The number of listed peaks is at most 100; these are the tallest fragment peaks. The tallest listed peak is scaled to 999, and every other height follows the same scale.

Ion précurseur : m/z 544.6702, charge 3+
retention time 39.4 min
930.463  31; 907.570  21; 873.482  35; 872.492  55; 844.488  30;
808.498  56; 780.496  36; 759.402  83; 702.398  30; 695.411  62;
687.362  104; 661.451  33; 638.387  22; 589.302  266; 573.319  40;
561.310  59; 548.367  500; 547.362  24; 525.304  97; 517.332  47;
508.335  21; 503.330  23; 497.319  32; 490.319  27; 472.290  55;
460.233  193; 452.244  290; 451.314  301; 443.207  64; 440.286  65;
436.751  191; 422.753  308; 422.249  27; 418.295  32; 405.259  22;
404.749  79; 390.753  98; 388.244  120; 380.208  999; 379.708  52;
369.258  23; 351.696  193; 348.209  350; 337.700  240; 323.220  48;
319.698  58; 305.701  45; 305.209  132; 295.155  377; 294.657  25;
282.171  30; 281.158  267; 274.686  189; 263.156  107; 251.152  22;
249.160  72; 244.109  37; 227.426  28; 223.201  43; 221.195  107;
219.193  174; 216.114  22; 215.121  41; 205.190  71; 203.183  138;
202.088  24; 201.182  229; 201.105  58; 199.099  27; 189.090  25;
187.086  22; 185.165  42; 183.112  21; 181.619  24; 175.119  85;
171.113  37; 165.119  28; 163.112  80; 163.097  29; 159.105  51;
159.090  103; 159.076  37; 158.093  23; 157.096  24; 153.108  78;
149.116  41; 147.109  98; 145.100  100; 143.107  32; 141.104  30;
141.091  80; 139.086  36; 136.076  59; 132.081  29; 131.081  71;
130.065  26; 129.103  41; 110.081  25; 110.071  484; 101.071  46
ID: (+304.21)-M(+15.99)HLGLVIPK(+304.21)
Posterior probability: 0.99
Other possibilities: none
Modified residues: an iTRAQ 8-plex tag on the N-terminus, oxidation on M1 and an iTRAQ 8-plex tag on K9 | Elemental formula: C61[13C]14H130N18[15N]2O17S | Calculated mass: 1631.0054 Da | Mass error: -10.2 ppm | Explained intensity: 46% | Backbone bonds with an ion: 8 of 8 | Organism: Capra hircus
Peak identities: imm. H = 110.071, int. LG = 171.113, y2²⁺ = 274.686, b2²⁺ = 295.155, whole tag = 305.209, b3²⁺ = 351.696, b4²⁺ = 380.208, b5²⁺ = 436.751, y1 = 451.314, b1 = 452.244, b2-CH4SO = 525.304, y2 = 548.367, a2 = 561.310, b2 = 589.302, b3-CH4SO = 638.387, y3 = 661.451, b4-CH4SO = 695.411, b4 = 759.402, b5-CH4SO = 808.498, b5 = 872.492

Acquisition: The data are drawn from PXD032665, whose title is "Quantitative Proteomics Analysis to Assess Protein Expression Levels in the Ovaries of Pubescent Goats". Source organism: Capra hircus. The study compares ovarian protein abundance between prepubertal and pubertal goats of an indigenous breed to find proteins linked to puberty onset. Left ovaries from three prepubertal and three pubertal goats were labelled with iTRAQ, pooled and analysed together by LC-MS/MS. The sample: strain: Anhui white goat; material: ovary; itraq mix: prepubertal and pubertal ovaries. Protease for the digest: trypsin. Measurements were performed with Q Exactive HF as the instrument.